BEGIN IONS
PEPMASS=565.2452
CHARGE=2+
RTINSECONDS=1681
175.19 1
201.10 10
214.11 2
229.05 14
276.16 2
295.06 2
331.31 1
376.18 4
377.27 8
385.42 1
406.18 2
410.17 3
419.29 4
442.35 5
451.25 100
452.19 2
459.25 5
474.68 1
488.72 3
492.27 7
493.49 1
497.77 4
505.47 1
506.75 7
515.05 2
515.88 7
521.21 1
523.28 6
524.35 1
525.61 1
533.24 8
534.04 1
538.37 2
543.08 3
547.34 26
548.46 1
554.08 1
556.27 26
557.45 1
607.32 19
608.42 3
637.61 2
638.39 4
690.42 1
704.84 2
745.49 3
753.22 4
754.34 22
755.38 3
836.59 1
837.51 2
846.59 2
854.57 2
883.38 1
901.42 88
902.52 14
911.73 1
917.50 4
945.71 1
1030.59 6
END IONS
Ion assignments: 175.19 [y1], 276.16 [y2], 377.27 [y3], 492.27 [y4], 607.32 [y5], 754.34 [y6], 901.42 [y7], 451.25 [y7++], 1030.59 [y8], 515.88 [y8++], 229.05 [b2], 376.18 [b3], 523.28 [b4], 638.39 [b5], 753.22 [b6], 506.75 [y8-H2O++], 201.10 [a2], 556.27 [parent-H2O++], 524.35 [b4 13C], 608.42 [y5 13C], 755.38 [y6 13C], 902.52 [y7 13C]
Candidates, best first:
1. VEFM[Oxidation]DDTTR (prob. 99%)
Mods: oxidation on M4
Chemical formula: C46H72N12O19S
Calculated mass: 1128.4757 Da
Mass error: +0.1 ppm
Backbone bonds with an ion: 8 of 8
Precursor neutral mass: 1128.476 Da

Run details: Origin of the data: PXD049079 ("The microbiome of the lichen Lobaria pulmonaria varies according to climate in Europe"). Recorded for this sample: organism: Lobaria pulmonaria; material: lichen thallus; extract: SDS-PAGE gel band tryptic digest. The protease used was trypsin. Instrument used: LTQ Orbitrap Elite. Fragmentation used: CID. The fragment scans are low resolution (about ±0.5 m/z).